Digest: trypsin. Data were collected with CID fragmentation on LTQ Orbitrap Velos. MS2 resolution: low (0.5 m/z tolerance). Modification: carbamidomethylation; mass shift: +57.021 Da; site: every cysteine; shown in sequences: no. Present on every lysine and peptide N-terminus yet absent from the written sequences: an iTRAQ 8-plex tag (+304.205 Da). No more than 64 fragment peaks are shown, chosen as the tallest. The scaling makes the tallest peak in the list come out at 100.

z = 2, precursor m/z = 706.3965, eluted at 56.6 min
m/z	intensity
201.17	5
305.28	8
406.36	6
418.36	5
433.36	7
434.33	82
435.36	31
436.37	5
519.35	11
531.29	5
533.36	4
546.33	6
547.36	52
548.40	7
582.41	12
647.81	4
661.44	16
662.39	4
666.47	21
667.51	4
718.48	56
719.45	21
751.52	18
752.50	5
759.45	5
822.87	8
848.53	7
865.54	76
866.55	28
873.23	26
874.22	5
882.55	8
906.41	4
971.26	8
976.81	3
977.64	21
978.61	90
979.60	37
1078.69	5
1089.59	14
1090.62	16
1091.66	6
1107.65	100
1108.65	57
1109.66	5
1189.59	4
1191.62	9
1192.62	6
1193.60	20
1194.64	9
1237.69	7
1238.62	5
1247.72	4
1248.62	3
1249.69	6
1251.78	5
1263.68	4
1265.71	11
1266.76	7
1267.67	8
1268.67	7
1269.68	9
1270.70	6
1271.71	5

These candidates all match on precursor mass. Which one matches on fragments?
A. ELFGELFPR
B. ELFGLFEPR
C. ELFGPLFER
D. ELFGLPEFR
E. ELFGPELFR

Option E. The b and y ion matches total 9 for A, 10 for B, 11 for C, 11 for D and 13 for E.

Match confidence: very strong, 99%
Explained peaks:
y2-NH3+: 305.28
a1+: 406.36
y3-NH3+: 418.36
y7++: 433.36
b1+: 434.33
y3+: 435.36
y3+ M+1: 436.37
a2+: 519.35
y4-H2O+: 546.33
b2+: 547.36
b2+ M+1: 548.40
y5+: 661.44
y5+ M+1: 662.39
a3+: 666.47
y6+: 718.48
y6+ M+1: 719.45
b4+: 751.52
b4+ M+1: 752.50
y7+: 865.54
y7+ M+1: 866.55
b6+: 977.64
y8+: 978.61
y8+ M+1: 979.60
b7+: 1090.62
b7+ M+1: 1091.66
b8+: 1237.69
b8+ M+1: 1238.62